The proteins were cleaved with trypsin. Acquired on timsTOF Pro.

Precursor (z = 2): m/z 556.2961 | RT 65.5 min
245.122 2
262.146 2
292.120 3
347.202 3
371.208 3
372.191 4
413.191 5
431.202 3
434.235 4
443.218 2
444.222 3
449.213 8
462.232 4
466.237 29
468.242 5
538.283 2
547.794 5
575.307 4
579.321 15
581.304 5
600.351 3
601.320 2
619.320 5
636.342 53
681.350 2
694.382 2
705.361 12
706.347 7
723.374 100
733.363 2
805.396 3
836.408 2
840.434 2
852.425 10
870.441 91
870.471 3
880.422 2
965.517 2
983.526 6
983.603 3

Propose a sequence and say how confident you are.
QLFSGLGFSR (0.99)

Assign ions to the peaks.
mz,ion
723.374,y7
870.441,y8
636.342,y6
466.237,y4
579.321,y5
705.361,y7-H2O
852.425,y8-H2O
449.213,y4-NH3
706.347,y7-NH3
983.526,y9
619.320,y6-NH3
372.191,b3-NH3
371.208,b3-H2O
965.517,y9-H2O
245.122,y2-NH3
262.146,y2

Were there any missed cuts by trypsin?
The peptide contains none.

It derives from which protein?
Thyroxine-binding globulin (A0A8D0AXP2, Sander lucioperca), residues 78 to 87.

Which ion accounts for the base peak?
m/z 723.374 represents y7, namely the last 7 residues (SGLGFSR), charge 1+.